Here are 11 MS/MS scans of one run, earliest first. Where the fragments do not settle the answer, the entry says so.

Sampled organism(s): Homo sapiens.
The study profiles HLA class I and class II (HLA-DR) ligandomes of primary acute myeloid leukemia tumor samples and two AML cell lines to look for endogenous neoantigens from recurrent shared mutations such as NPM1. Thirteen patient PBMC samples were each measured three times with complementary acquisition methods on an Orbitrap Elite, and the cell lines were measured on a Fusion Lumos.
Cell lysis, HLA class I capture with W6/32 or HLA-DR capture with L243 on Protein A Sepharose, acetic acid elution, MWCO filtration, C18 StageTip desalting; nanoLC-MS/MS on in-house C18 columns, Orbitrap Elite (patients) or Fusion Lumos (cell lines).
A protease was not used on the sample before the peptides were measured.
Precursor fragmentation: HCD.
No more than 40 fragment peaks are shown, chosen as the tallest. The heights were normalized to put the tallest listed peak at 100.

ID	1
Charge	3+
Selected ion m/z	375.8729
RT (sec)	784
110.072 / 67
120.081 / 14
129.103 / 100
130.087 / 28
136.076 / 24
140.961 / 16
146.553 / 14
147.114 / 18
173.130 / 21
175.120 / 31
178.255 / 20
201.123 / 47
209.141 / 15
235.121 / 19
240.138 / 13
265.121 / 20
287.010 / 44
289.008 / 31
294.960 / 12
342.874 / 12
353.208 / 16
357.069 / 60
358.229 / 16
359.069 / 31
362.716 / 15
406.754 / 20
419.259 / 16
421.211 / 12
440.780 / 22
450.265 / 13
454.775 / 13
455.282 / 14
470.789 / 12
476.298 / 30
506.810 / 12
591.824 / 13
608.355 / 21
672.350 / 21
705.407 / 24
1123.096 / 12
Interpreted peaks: y1-H2O = 129.10, immonium H = 110.07, y1-NH3 = 130.09, immonium Y = 136.08, y6 = 705.41, y5 = 608.36, y1 = 147.11, y6 2+ = 353.21, b2-H2O = 240.14, b3 = 421.21
Peptide candidates: {"KEYPPHVQK": "75%"}
Measured neutral mass: 1124.597 Da

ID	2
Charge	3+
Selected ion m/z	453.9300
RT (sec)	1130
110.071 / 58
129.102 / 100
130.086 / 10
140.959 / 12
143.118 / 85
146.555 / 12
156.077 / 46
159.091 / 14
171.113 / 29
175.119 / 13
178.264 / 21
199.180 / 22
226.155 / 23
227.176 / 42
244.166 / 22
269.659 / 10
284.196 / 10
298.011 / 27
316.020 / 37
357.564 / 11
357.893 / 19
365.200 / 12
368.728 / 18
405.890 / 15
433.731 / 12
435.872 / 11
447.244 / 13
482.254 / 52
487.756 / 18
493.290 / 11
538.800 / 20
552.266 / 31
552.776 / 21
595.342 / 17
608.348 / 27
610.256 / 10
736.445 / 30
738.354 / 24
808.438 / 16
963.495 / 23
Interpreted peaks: a2 = 143.12, immonium H = 110.07, y8 2+ = 482.25, y1 = 156.08, b2 = 171.11, y6 = 738.35, y8 = 963.50, y9 2+ = 538.80, y10 2+ = 595.34, y7 2+ = 433.73, b3 = 284.20, y5 = 610.26
Peptide candidates: {"AVLLPKKTESHH": "99%"}
Measured neutral mass: 1358.768 Da

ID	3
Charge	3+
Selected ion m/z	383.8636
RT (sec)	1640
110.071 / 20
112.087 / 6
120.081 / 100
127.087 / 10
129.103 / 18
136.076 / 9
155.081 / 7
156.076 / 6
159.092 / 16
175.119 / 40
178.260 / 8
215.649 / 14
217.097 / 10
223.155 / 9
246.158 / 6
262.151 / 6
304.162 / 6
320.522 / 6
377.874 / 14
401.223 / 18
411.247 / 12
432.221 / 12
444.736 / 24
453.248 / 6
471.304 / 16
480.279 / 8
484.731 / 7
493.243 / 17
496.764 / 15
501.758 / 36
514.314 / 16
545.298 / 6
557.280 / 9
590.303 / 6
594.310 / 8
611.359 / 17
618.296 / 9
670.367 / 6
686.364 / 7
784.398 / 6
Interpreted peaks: immonium F = 120.08, y1 = 175.12, y8 2+ = 501.76, y7 2+ = 444.74, y6 2+ = 401.22, y8-NH3 2+ = 493.24, y4-NH3 = 557.28, immonium R-NH3 = 112.09, y2 = 304.16, y5-NH3 = 670.37
Peptide candidates: {"FNSNLNRER": "98%"}
Species: Homo sapiens; Measured neutral mass: 1148.569 Da

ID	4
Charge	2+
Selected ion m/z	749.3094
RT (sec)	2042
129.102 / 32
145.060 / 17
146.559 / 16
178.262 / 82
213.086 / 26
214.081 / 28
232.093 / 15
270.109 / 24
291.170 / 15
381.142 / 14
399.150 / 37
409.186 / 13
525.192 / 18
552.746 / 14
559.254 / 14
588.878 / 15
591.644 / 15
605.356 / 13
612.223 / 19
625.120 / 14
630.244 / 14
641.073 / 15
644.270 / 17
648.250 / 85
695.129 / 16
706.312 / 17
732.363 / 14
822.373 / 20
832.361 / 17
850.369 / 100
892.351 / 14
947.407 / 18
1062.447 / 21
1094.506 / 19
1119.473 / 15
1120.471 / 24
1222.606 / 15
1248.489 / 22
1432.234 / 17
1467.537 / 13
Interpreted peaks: b10 = 850.37, y7 = 648.25, internal PDGE = 399.15, internal PDG = 270.11, b14 = 1248.49, b12 = 1062.45, a10 = 822.37, b11 = 947.41, b10-H2O = 832.36, b2 = 145.06, b15-H2O 2+ = 644.27, b13 = 1119.47, y3-H2O = 232.09, b7 = 559.25, y7-H2O = 630.24
Peptide candidates: {"GSGGDKGSGFPDGEGSS": "90%"}
Species: Homo sapiens; Measured neutral mass: 1496.604 Da

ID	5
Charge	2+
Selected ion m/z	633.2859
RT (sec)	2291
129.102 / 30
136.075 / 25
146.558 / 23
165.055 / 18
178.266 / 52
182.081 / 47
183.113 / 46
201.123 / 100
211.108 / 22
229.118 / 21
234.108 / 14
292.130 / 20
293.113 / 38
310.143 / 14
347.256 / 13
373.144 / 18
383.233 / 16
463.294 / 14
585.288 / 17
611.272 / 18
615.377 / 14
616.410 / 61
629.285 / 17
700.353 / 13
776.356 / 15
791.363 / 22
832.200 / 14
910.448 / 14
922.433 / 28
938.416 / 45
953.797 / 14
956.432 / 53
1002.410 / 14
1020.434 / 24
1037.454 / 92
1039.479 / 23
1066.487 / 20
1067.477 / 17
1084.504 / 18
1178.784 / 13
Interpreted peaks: a2 = 201.12, y8 = 1037.45, b8 = 956.43, y1 = 182.08, b8-H2O = 938.42, y2-NH3 = 293.11, y7 = 922.43, immonium Y = 136.08, y8-NH3 = 1020.43, b2-H2O = 211.11, b2 = 229.12, y2-H2O = 292.13, b9-H2O = 1066.49, b5-H2O = 611.27, b9 = 1084.50, b5 = 629.29, b9-NH3 = 1067.48, y6-NH3 = 776.36, y2 = 310.14
Peptide candidates: {"EVDERPTEQY": "95%"}
Species: Homo sapiens; Measured neutral mass: 1264.557 Da

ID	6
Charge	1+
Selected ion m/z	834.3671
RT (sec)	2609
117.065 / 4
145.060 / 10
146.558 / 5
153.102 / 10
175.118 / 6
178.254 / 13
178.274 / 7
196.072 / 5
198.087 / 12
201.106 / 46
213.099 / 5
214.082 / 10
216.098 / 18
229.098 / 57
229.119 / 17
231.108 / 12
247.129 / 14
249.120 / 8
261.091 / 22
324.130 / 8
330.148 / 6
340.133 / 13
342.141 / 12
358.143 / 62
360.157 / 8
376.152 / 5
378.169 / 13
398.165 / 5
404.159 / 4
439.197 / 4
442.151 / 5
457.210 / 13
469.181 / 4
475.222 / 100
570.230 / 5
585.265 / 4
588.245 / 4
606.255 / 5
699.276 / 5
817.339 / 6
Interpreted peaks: y4 = 475.22, internal PME = 358.14, y2-H2O = 229.12, y2 = 247.13, b5 = 457.21, y3 = 378.17, internal PME-H2O = 340.13, b4-H2O = 342.14, b2 = 145.06, b4 = 360.16, parent-NH3 = 817.34, b6-H2O = 570.23, b7-H2O = 699.28, b6 = 588.25, a2 = 117.07, y5-H2O = 585.27, b5-H2O = 439.20
Peptide candidates: {"GSSQPMEV": "90%"}
Species: Homo sapiens; Measured neutral mass: 833.360 Da

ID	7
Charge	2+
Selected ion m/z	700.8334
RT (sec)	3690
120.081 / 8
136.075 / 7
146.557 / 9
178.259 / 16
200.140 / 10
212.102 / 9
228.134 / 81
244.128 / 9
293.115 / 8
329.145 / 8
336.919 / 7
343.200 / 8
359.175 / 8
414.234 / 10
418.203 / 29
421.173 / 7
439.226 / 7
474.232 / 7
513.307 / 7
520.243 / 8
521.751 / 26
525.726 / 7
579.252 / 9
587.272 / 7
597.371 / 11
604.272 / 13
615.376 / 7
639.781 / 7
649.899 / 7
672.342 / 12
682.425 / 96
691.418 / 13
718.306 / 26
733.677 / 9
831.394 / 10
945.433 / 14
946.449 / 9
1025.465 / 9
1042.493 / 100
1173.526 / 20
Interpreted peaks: nothing assigned
Peptide candidates: no confident match
Measured neutral mass: 1399.652 Da

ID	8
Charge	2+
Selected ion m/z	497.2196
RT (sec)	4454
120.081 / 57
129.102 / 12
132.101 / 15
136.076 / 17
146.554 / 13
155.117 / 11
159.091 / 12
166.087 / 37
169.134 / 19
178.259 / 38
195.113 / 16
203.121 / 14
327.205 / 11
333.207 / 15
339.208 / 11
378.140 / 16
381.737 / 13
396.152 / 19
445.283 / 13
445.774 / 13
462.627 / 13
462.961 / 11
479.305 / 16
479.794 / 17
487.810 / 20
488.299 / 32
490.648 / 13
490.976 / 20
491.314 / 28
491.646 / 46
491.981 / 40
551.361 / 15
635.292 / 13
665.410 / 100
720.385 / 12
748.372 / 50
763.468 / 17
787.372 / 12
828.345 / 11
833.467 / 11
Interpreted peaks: nothing assigned
Peptide candidates: unassigned
Measured neutral mass: 992.425 Da

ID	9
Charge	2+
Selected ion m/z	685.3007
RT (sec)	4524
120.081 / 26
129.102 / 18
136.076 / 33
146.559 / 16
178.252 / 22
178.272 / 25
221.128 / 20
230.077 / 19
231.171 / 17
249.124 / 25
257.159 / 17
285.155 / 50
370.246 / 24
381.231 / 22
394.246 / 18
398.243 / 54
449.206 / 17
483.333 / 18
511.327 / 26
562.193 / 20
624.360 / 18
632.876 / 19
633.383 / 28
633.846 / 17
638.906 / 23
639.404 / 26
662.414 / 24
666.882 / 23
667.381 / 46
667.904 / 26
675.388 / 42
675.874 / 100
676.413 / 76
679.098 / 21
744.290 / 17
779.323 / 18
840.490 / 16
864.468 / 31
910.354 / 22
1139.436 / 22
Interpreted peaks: immonium F = 120.08, b2 = 249.12, b8 = 910.35, b10 = 1139.44, a2 = 221.13, b7 = 779.32, y2 = 231.17, b4 = 449.21
Peptide candidates: {"FTEAESNMNDLV": "85%"}
Measured neutral mass: 1368.587 Da

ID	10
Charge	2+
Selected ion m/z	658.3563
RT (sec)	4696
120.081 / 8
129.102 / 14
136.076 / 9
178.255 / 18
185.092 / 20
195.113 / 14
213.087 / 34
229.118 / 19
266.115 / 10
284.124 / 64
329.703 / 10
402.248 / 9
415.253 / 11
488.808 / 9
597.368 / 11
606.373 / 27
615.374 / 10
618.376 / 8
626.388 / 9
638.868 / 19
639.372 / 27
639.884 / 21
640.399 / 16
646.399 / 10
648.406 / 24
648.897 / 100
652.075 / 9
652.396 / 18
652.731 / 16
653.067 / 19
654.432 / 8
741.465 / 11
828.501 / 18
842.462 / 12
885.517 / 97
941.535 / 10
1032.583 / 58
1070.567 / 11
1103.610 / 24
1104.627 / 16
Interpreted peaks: y9 = 885.52, b3 = 284.12, y10 = 1032.58, b2 = 213.09, y11 = 1103.61, a2 = 185.09, y8 = 828.50, y7 = 741.47, b3-H2O = 266.12, immonium F = 120.08, y6 = 654.43
Peptide candidates: {"DPAFGSSGRPLLV": "98%"}
Species: Homo sapiens; Measured neutral mass: 1314.698 Da

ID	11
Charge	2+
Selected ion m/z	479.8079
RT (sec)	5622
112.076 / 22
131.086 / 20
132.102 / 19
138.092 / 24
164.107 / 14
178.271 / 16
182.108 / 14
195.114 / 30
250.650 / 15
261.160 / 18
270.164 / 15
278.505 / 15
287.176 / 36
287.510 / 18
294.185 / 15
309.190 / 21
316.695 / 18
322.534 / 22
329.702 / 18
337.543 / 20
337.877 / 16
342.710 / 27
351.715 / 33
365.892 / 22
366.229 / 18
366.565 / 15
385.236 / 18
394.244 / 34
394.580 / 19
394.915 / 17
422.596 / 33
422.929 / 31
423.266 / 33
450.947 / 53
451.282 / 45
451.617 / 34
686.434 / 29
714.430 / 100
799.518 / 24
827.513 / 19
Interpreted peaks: nothing assigned
Peptide candidates: no peptide assigned
Measured neutral mass: 957.601 Da